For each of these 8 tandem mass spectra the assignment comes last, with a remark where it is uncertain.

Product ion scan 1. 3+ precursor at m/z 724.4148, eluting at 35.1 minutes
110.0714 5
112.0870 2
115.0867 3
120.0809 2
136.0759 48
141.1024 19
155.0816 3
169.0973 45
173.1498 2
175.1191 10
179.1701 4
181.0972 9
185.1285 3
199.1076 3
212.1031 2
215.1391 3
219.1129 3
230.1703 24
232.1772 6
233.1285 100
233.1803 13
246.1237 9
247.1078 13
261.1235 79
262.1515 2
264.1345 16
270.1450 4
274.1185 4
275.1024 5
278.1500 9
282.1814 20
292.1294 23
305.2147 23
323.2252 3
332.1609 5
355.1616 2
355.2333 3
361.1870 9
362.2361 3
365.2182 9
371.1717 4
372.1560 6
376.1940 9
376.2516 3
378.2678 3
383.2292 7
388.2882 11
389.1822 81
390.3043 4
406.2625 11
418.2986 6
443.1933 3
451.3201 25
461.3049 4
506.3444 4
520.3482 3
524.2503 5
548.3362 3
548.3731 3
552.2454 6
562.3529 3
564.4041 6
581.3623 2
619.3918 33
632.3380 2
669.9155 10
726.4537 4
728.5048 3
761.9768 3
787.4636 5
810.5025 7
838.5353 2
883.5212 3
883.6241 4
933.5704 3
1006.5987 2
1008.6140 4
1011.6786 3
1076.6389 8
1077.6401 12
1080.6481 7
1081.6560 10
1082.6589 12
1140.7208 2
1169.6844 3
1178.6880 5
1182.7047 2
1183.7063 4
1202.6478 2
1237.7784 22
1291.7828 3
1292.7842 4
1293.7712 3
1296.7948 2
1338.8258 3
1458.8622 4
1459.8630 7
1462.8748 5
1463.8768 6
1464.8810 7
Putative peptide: PYQYPALTPEQK(+304.21)K(+304.21)
Assignment confidence: 0.99
Fragment annotation:
451.3201  y1
883.6241  y2
1011.6786  y3
506.3444  y3 2+
1140.7208  y4
1237.7784  y5
619.3918  y5 2+
1338.8258  y6
669.9155  y6 2+
726.4537  y7 2+
761.9768  y8 2+
810.5025  y9 2+
261.1235  b2
389.1822  b3
552.2454  b4
562.3529  y4-NH3 2+
883.5212  y10-NH3 2+
371.1717  b3-H2O
372.1560  b3-NH3
233.1285  a2
361.1870  a3
524.2503  a4
141.1024  int. PA-CO
169.0973  int. PA
181.0972  int. TP-H2O
185.1285  int. AL
199.1076  int. TP
215.1391  int. LT
264.1345  int. YQ-CO
282.1814  int. PAL
292.1294  int. YQ
332.1609  int. YPA
355.1616  int. PEQ
383.2292  int. PALT
787.4636  int. PEQK(+304.21)
136.0759  immonium Y
305.2147  cleaved tag

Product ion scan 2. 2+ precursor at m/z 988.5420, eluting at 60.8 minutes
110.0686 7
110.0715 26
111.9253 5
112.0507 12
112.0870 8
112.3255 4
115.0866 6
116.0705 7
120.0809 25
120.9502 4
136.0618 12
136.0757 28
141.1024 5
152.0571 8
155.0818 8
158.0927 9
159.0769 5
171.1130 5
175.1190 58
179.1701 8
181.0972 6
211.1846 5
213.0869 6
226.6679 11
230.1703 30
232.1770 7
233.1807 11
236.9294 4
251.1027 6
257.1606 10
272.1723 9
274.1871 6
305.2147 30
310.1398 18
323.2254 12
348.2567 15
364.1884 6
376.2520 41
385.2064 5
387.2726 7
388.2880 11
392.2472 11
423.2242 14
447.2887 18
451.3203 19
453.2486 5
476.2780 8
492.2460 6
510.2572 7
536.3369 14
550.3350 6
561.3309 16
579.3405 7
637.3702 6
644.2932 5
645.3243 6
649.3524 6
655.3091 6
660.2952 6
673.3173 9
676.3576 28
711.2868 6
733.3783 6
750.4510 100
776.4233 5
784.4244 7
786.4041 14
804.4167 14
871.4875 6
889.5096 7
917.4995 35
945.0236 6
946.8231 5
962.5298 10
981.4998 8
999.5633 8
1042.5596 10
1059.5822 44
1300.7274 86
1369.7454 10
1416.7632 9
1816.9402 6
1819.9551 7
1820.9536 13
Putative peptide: (+304.21)-AANN(+0.98)GALPPDLSYIVR
Assignment confidence: 0.99
Fragment annotation:
175.1190  y1
274.1871  y2
387.2726  y3
550.3350  y4
637.3702  y5
750.4510  y6
962.5298  y8
1059.5822  y9
1300.7274  y12
376.2520  b1
447.2887  b2
561.3309  b3
676.3576  b4
733.3783  b5
804.4167  b6
917.4995  b7
158.0927  y1-NH3
257.1606  y2-NH3
1042.5596  y9-NH3
786.4041  b6-H2O
348.2567  a1
776.4233  a6
889.5096  a7
213.0869  int. PD
251.1027  int. SY
310.1398  int. PPD
364.1884  int. LSY
423.2242  int. LPPD
510.2572  int. PPDLS
673.3173  int. PPDLSY
112.0870  immonium R-NH3
136.0757  immonium Y
305.2147  cleaved tag

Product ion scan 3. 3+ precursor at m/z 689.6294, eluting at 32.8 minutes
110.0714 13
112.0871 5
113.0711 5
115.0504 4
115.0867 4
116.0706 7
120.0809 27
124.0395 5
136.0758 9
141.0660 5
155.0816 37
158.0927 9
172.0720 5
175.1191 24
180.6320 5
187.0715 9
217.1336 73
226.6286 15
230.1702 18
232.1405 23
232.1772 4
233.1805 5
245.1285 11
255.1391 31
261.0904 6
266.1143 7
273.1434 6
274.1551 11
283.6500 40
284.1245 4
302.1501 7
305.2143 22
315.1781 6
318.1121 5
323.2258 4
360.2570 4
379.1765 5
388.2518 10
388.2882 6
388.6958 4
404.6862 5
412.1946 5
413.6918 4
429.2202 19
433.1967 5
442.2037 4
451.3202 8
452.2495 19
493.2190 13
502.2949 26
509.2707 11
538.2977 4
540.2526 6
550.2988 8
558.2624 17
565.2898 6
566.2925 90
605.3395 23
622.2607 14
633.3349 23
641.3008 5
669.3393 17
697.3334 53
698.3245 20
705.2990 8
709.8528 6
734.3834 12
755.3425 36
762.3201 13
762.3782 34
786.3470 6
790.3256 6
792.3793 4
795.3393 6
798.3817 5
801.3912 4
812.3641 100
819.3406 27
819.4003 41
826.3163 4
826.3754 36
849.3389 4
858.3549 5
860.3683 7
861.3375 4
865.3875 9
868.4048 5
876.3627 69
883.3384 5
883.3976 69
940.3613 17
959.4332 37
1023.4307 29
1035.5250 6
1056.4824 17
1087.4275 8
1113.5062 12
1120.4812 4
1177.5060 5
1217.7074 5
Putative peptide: (+304.21)-M(+15.99)GGMEGPFGGGM(+31.99)ENMGR
Assignment confidence: 0.50
Other possibilities: (+304.21)-M(+15.99)GGMEGPFGGGMENM(+31.99)GR (0.40)
Fragment annotation under the best match:
175.1191  y1
232.1405  y2
826.3163  y7
883.3384  y8
940.3613  y9
1087.4275  y10
452.2495  b1
509.2707  b2
566.2925  b3
697.3334  b4
826.3754  b5
883.3976  b6
158.0927  y1-NH3
502.2949  b3-CH4SO
633.3349  b4-CH4SO
762.3782  b5-CH4SO
819.4003  b6-CH4SO
865.3875  b6-H2O
538.2977  a3
669.3393  a4
798.3817  a5
172.0720  int. GGG
266.1143  int. EGP-H2O
284.1245  int. EGP
302.1501  int. GPF
318.1121  int. GME
112.0871  immonium R-NH3
120.0809  immonium F
305.2143  cleaved tag

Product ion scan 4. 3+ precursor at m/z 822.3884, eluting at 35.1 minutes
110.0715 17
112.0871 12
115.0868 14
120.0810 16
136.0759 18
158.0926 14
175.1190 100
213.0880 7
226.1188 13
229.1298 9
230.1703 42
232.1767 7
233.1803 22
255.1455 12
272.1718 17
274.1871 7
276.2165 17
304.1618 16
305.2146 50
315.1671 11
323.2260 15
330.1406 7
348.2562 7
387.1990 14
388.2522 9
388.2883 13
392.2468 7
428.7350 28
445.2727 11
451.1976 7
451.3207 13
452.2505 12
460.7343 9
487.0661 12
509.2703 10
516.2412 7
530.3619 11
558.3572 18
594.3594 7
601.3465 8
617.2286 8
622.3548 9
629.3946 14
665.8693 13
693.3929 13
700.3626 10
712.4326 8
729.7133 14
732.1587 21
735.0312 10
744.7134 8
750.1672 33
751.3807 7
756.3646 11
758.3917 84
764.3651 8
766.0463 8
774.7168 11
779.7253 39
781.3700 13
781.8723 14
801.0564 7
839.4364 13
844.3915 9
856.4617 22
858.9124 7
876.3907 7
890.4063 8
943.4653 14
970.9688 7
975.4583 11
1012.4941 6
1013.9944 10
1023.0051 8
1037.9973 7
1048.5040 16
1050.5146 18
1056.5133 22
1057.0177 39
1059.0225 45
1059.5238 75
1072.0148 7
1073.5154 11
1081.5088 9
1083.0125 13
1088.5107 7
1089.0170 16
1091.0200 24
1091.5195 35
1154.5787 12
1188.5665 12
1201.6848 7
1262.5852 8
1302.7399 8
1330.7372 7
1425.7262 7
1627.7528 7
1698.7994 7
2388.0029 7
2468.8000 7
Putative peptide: (+304.21)-M(+31.99)GLAMGGGGGASFDRAIEM(+15.99)ER
Assignment confidence: 0.20
Other possibilities: (+304.21)-MGLAM(+31.99)GGGGGASFDRAIEM(+15.99)ER (0.15)
Fragment annotation under the best match:
175.1190  y1
304.1618  y2
451.1976  y3
764.3651  y6
460.7343  y7 2+
943.4653  b17 2+
1081.5088  b19 2+
158.0926  y1-NH3
387.1990  y3-CH4SO
516.2412  y4-CH4SO
700.3626  y6-CH4SO
856.4617  y7-CH4SO
428.7350  y7-CH4SO 2+
801.0564  parent-CH4SO 3+
112.0871  immonium R-NH3
120.0810  immonium F
305.2146  cleaved tag

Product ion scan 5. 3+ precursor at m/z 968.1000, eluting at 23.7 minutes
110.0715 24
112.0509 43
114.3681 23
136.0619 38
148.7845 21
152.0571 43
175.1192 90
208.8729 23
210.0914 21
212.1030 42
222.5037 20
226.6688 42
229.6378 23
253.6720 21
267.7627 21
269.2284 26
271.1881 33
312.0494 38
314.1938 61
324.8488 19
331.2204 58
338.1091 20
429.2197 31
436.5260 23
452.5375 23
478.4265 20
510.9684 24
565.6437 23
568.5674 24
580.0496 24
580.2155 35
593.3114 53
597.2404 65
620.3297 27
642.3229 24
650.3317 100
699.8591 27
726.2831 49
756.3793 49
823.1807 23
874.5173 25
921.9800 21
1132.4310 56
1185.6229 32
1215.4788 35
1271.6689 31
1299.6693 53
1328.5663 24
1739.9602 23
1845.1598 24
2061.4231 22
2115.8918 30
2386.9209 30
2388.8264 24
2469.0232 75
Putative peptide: (+304.21)-YRTTSSANNPNLM(+15.99)YQDEC(+47.98)DRR
Assignment confidence: 0.40
Fragment annotation:
175.1192  y1
331.2204  y2
597.2404  y4
726.2831  y5
1132.4310  y8
1185.6229  b8
593.3114  b8 2+
1299.6693  b9
650.3317  b9 2+
314.1938  y2-NH3
429.2197  y3-NH3
580.2155  y4-NH3
1271.6689  a9

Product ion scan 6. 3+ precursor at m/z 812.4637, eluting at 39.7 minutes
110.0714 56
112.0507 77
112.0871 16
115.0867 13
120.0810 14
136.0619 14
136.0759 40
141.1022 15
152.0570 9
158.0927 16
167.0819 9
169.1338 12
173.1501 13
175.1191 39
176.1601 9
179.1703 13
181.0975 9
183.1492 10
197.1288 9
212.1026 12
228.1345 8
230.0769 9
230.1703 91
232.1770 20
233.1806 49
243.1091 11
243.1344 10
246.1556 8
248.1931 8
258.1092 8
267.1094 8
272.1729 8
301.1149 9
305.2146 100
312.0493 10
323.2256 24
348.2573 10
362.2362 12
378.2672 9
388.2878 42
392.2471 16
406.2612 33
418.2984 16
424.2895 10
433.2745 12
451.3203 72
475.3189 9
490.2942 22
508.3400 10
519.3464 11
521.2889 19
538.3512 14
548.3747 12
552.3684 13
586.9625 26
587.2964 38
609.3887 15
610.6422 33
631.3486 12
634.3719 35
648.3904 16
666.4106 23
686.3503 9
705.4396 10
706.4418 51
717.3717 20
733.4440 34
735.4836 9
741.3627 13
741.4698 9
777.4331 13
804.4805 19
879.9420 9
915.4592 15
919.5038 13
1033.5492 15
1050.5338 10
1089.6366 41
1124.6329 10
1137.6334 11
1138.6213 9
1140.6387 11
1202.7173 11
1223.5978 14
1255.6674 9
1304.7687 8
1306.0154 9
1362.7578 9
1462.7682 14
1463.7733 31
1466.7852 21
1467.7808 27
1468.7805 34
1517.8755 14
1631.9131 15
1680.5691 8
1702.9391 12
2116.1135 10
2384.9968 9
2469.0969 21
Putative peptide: (+304.21)-SELVAN(+0.98)NVTLPAGEQRK(+304.21)
Assignment confidence: 0.95
Fragment annotation:
451.3203  y1
735.4836  y3
1089.6366  y7
1202.7173  y8
1631.9131  y12
1702.9391  y13
392.2471  b1
521.2889  b2
634.3719  b3
733.4440  b4
804.4805  b5
919.5038  b6
1033.5492  b7
112.0871  immonium R-NH3
305.2146  cleaved tag

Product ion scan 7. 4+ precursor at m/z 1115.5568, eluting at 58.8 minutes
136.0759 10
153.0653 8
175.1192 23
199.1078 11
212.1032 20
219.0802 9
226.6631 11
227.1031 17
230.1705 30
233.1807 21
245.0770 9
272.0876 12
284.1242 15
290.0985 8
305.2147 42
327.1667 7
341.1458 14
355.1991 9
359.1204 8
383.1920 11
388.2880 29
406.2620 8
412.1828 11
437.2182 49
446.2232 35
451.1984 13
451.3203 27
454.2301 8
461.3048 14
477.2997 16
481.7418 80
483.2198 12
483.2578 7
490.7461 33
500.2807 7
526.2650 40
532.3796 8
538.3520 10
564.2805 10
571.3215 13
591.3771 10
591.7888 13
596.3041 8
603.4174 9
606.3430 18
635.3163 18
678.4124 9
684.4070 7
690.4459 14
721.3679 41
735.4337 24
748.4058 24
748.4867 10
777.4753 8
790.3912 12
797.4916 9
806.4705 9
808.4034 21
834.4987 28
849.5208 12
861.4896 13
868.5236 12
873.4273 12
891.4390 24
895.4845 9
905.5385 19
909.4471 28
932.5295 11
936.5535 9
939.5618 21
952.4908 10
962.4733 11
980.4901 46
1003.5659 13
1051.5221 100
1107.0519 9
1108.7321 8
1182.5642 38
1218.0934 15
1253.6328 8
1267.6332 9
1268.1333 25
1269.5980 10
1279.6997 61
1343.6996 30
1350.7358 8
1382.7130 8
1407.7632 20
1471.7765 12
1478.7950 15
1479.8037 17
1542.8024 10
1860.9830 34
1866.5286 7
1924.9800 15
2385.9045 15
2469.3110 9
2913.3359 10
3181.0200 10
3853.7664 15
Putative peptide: (+304.21)-TAEDSTAAMSSDSAAGSSAK(+304.21)VPEGVAGAPNEAALLALM(+15.99)ER at M+1
Assignment confidence: 0.99
Fragment annotation:
175.1192  y1
451.1984  y3
564.2805  y4
635.3163  y5
748.4058  y6
861.4896  y7
932.5295  y8
1003.5659  y9
1343.6996  y12
1471.7765  y14
1542.8024  y15
1924.9800  y19
406.2620  b1
477.2997  b2
606.3430  b3
721.3679  b4
808.4034  b5
909.4471  b6
980.4901  b7
1051.5221  b8
1182.5642  b9
1269.5980  b10
1218.0934  b20 2+
1267.6332  b21 2+
500.2807  y4-CH4SO
571.3215  y5-CH4SO
684.4070  y6-CH4SO
797.4916  y7-CH4SO
868.5236  y8-CH4SO
939.5618  y9-CH4SO
1279.6997  y12-CH4SO
1350.7358  y13-CH4SO
1407.7632  y14-CH4SO
1478.7950  y15-CH4SO
1860.9830  y19-CH4SO
790.3912  b5-H2O
891.4390  b6-H2O
962.4733  b7-H2O
952.4908  a7
272.0876  int. SSD-H2O
284.1242  int. PEG
290.0985  int. SSD
341.1458  int. PNE
383.1920  int. VPEG
412.1828  int. APNE
454.2301  int. PEGVA
483.2198  int. PNEAA
591.3771  int. SAK(+304.21)
596.3041  int. PNEAAL
603.4174  int. AK(+304.21)V
678.4124  int. SSAK(+304.21)
690.4459  int. SAK(+304.21)V
305.2147  cleaved tag
1268.1333  b21 2+ M+1
1479.8037  y15-CH4SO M+1

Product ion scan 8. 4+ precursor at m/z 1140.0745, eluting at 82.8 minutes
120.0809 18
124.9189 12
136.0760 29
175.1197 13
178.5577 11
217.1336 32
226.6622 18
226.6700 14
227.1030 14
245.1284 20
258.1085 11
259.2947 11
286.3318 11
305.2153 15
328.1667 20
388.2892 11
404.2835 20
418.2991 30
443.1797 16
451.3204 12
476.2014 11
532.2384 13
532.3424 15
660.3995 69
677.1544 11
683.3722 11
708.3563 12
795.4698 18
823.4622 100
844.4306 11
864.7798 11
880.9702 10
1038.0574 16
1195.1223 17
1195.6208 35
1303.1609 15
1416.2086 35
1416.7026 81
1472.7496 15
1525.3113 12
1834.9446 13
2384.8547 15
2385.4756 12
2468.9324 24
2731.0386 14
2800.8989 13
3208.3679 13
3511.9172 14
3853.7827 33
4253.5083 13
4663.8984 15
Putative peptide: (+304.21)-VQQYPFTADQEIPETDWEVYLRETANAIVSQQTPQR at M+2
Assignment confidence: 0.85
Fragment annotation:
175.1197  y1
844.4306  y7
1195.1223  y20 2+
1303.1609  y22 2+
1416.2086  y24 2+
1472.7496  y25 2+
404.2835  b1
532.3424  b2
660.3995  b3
823.4622  b4
795.4698  a4
443.1797  int. PETD
532.2384  int. PFTAD
120.0809  immonium F
136.0760  immonium Y
305.2153  cleaved tag
1195.6208  y20 2+ M+1
1416.7026  y24 2+ M+1

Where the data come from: Sampled organism(s): Homo sapiens. The sample: strain: LNCaP; material: nuclear lysate. Digest: trypsin. Setup: Orbitrap Exploris 480, HCD.